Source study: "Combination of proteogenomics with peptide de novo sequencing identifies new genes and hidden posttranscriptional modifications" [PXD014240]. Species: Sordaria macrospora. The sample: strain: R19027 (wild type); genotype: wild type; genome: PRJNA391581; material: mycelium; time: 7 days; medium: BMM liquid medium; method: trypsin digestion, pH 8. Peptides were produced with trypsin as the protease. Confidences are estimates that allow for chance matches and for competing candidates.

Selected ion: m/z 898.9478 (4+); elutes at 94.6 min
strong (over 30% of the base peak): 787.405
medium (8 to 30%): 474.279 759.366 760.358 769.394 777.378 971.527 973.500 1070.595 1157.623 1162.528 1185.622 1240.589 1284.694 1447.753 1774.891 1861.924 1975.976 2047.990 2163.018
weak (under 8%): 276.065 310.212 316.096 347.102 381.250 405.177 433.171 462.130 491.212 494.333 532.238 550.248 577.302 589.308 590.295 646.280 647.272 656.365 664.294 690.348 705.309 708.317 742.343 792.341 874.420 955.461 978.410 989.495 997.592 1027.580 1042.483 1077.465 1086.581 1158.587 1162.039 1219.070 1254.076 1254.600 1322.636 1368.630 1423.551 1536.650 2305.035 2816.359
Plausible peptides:
* EASYVNIPVIALC(cam)DADSPTEYVDVAIPTN(deam)NKGR	0.85
* other	0.15
Modifications: carbamidomethylation on C13 and deamidation on N29
Error: +6.1 ppm
Bonds covered: 21 of 32
Protein match: Small ribosomal subunit protein uS2 (RPS0, A0A8S8ZKC6)
Observed mass: 3591.762 Da
Residues the ladder does not order: E1-V5, A15-D16, P18-E20, A25-I26, N30-R33
Interpreted peaks: 787.405 y(7) | 971.527 y(9) | 1774.891 y(16) | 474.279 y(4) | 777.378 b(7) | 1185.622 y(11) | 1861.924 y(17) | 2163.018 y(20) | 973.500 b(9) | 1070.595 y(10) | 759.366 b(7)-H2O | 769.394 y(7)-H2O | 760.358 b(7)-NH3 | 2047.990 y(19) | 1284.694 y(12) | 1157.623 b(11) | 1447.753 y(13) | 381.250 internal PVIA | 589.308 y(5) | 2305.035 y(21)-H2O | 433.171 b(4)-H2O | 532.238 b(5)-H2O | 1162.039 y(21)++ | 705.309 internal PTEYVD | 310.212 internal IPV | 494.333 internal PVIAL | 1086.581 b(10) | 664.294 b(6) | 276.065 internal C(cam)D | 874.420 b(8) | 2816.359 y(26) | 646.280 b(6)-H2O | 550.248 b(5) | 347.102 internal C(cam)DA | 690.348 y(6) | 491.212 internal PTEY | 647.272 b(6)-NH3 | 1254.076 y(23)++ | 462.130 internal C(cam)DAD